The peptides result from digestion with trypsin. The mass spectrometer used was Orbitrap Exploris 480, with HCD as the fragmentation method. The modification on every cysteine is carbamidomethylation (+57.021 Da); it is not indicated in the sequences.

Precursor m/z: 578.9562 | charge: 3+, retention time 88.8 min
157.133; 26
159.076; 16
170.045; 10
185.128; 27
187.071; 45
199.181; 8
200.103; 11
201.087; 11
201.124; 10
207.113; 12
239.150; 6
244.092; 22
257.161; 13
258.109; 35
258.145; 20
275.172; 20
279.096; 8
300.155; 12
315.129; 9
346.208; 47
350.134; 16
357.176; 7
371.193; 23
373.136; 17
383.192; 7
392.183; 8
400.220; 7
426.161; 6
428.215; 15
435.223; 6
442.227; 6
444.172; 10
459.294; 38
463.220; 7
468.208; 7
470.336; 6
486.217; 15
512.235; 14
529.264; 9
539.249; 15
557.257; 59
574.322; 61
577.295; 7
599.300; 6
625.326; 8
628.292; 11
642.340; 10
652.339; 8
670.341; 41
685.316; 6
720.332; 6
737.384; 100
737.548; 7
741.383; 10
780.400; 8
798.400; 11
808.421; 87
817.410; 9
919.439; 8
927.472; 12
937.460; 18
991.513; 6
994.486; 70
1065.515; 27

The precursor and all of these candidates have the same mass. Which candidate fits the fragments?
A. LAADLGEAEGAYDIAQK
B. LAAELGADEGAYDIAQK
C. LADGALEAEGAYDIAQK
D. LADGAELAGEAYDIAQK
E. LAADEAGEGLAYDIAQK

Option D: LADGAELAGEAYDIAQK.

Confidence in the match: 0.99
Matched peaks: 157.133 is a2+, 159.076 is internal AD-CO, 185.128 is b2+, 187.071 is internal AD, 200.103 is internal AQ, 201.087 is internal AE, 244.092 is internal ADG, 257.161 is y2-H2O+, 258.109 is internal GAE, 258.145 is y2-NH3+, 275.172 is y2+, 279.096 is internal YD, 300.155 is b3+, 315.129 is internal ADGA, 346.208 is y3+, 350.134 is internal AYD, 357.176 is b4+, 371.193 is internal GAEL, 373.136 is internal DGAE, 392.183 is internal YDI, 400.220 is a5+, 428.215 is b5+, 459.294 is y4+, 463.220 is internal AYDI, 529.264 is a6+, 539.249 is b6-H2O+, 557.257 is b6+, 574.322 is y5+, 670.341 is b7+, 737.384 is y6+, 741.383 is b8+, 798.400 is b9+, 808.421 is y7+, 937.460 is y8+, 994.486 is y9+, 1065.515 is y10+